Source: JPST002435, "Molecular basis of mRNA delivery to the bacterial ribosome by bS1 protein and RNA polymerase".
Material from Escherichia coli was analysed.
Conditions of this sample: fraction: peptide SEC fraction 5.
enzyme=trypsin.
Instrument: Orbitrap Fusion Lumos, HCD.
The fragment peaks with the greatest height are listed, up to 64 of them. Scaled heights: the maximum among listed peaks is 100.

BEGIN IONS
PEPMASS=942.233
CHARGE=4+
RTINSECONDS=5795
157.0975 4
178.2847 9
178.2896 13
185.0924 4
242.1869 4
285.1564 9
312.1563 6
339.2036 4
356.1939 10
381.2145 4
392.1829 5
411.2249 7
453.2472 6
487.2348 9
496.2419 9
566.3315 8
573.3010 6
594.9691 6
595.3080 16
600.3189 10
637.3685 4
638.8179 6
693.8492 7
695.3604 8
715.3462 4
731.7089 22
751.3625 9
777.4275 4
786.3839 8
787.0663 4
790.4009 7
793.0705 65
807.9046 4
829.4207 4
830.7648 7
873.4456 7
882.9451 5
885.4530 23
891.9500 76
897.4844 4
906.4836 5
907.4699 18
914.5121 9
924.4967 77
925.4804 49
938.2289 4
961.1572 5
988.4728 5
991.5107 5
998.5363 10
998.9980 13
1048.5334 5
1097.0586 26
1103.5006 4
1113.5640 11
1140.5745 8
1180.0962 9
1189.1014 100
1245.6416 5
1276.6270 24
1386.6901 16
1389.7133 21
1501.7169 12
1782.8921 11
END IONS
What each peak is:
157.0975  b2
185.0924  internal PS
285.1564  b3
312.1563  internal PVD
356.1939  b4
381.2145  internal PSPV
392.1829  internal IDY
411.2249  internal PVDV
487.2348  b5
496.2419  internal PSPVD
573.3010  y5
594.9691  y17+++
595.3080  internal PSPVDV
600.3189  b6
693.8492  y13++
715.3462  b7
731.7089  y21+++
751.3625  y14++
786.3839  b8
793.0705  y23+++
807.9046  y15++
830.7648  y24+++
873.4456  y8
882.9451  y17-H2O++
885.4530  b9
891.9500  y17++
961.1572  y27+++
988.4728  y9
998.5363  b10
998.9980  y19++
1048.5334  y20++
1097.0586  y21++
1103.5006  y10
1113.5640  b11
1140.5745  y22++
1180.0962  y23-H2O++
1189.1014  y23++
1245.6416  y24++
1276.6270  b12
1386.6901  y13
1389.7133  b13
1501.7169  y14
1782.8921  y17
Putative peptide: GVQAMLDAVIDYLPSPVDVPAIN(deam)GILDDGKDTPAER
Estimated confidence: very strong
Competing matches: none in contention
PTMs: deamidation on N23 | Elemental formula: C165H265N41O57S | Monoisotopic mass: 3764.8819 Da | Intensity explained: 71% | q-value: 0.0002 | Protein match: Elongation factor G (fusA, P0A6N0) | Residues: 274-309 | Measured neutral mass: 3764.903 Da | Order taken from the database: G1-V2, D18-V19, P20-A21, G24-L26, G29-D31, T32-R36